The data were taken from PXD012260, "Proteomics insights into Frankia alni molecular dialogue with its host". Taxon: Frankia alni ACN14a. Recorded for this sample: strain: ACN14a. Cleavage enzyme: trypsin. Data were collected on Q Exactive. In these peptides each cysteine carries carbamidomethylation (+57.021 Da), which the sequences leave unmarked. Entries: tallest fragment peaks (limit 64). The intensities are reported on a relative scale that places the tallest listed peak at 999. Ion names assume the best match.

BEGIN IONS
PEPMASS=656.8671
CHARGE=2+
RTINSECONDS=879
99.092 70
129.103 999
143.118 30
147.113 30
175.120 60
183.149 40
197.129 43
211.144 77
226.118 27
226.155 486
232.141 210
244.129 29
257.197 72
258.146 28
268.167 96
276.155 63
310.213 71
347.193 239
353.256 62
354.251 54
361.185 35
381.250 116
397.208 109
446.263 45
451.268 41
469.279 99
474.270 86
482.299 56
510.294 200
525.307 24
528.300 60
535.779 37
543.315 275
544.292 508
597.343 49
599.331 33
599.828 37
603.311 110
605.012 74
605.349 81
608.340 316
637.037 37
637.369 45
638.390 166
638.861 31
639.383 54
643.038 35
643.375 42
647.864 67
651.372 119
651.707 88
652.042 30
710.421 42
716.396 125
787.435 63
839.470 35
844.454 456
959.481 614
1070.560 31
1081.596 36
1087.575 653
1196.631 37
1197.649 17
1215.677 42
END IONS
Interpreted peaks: 175.120 [y1] | 226.155 [b2] | 232.141 [y2] | 244.129 [internal-KD] | 257.197 [internal-KK] | 354.251 [b3] | 361.185 [y3] | 451.268 [b4-H2O] | 469.279 [b4] | 474.270 [y4] | 535.779 [y10-NH3++] | 544.292 [y10++] | 597.343 [b6] | 599.331 [y11-H2O++] | 599.828 [y11-NH3++] | 603.311 [y5] | 608.340 [y11++] | 647.864 [p-H2O++] | 710.421 [b7] | 716.396 [y6] | 787.435 [y7] | 839.470 [b8] | 844.454 [y8] | 959.481 [y9] | 1070.560 [y10-NH3] | 1081.596 [b10] | 1087.575 [y10] | 1197.649 [y11-H2O] | 1215.677 [y11]
Peptide call: PKKDGAIEIEGR
Confidence in the match: 99%
Chemical formula: C56H97N17O19
Calculated mass: 1311.7147 Da
Error: +3.8 ppm
Intensity explained: 55%
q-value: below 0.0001
Measured neutral mass: 1311.720 Da
Residues whose order the peaks leave open: none